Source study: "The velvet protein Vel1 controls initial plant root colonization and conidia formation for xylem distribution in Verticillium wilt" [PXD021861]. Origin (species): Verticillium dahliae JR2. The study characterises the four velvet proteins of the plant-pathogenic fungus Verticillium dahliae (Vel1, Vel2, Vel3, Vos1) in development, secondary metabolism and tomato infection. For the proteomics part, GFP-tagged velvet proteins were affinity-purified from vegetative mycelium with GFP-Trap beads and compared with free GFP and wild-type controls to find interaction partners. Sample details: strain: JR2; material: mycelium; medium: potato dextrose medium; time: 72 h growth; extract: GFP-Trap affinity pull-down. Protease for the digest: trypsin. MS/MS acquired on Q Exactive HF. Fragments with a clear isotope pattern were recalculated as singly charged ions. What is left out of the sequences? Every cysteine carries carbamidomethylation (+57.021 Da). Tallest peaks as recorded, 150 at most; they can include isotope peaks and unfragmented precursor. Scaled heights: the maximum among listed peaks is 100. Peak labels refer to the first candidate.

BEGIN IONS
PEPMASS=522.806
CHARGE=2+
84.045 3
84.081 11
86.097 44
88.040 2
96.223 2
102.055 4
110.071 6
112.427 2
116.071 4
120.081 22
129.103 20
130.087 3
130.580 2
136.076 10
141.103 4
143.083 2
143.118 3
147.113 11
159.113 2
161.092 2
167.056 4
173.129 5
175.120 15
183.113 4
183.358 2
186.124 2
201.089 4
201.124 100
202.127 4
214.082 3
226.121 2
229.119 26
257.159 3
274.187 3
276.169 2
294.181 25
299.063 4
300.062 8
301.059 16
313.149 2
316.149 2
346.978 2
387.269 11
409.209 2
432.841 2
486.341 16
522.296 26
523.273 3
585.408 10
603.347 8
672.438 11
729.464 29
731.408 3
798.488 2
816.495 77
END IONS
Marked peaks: 86.097 Imm-L/I; 88.040 a1; 175.120 y1; 201.124 a2; 202.127 a2 13C; 229.119 b2; 257.159 y2-17; 274.187 y2; 316.149 b3; 387.269 y3; 486.341 y4; 585.408 y5; 672.438 y6; 729.464 y7; 798.488 y8-18; 816.495 y8
Plausible peptides:
  DLSGSVVLVR - confident
Chemical formula: C45H81N13O15; Bond coverage: 8 of 9; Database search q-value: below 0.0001; Residues whose order the peaks leave open: D1-L2